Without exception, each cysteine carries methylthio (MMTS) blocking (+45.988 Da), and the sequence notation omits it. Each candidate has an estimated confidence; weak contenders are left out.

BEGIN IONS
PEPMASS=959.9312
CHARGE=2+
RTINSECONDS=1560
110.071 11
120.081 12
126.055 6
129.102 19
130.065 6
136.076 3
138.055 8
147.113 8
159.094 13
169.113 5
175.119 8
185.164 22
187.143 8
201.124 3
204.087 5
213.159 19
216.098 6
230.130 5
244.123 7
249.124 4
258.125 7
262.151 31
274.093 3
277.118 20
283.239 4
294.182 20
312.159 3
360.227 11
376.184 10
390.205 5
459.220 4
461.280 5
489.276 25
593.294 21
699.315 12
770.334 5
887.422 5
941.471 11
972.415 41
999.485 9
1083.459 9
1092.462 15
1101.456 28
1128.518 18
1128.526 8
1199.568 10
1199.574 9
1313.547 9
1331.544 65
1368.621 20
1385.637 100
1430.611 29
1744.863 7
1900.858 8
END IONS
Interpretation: VIFEVTEEGSENHADSR
Chance of being right: 90%
Other candidates: n/a
Modified residues: none
Error: -11.8 ppm
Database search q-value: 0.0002
Protein: Angiotensinogen (AGT, A0AAD8GA67)
Location: 406-422
Observed mass: 1917.848 Da
Residues whose order the peaks leave open: V1-I2, T6-E7, G9-E11, N12-D15
What each peak is:
110.07 Imm-H
120.08 Imm-F
175.12 y1
185.16 a2
201.12 internal-VT
213.16 b2
249.12 internal-FE-CO
262.15 y2
277.12 internal-FE
360.23 b3
376.18 internal-FEV
699.32 y6
972.42 y9
1101.46 y10
1331.54 y12
1430.61 y13

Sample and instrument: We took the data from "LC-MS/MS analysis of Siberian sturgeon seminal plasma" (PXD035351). Source organism: Acipenser baerii. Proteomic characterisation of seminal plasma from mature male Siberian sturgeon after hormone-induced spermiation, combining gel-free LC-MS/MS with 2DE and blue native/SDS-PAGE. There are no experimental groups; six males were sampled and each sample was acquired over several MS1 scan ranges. Sample details: material: seminal plasma; treatment: LH-RH injection. The digest was prepared with trypsin. The instrument was Orbitrap Exploris 480.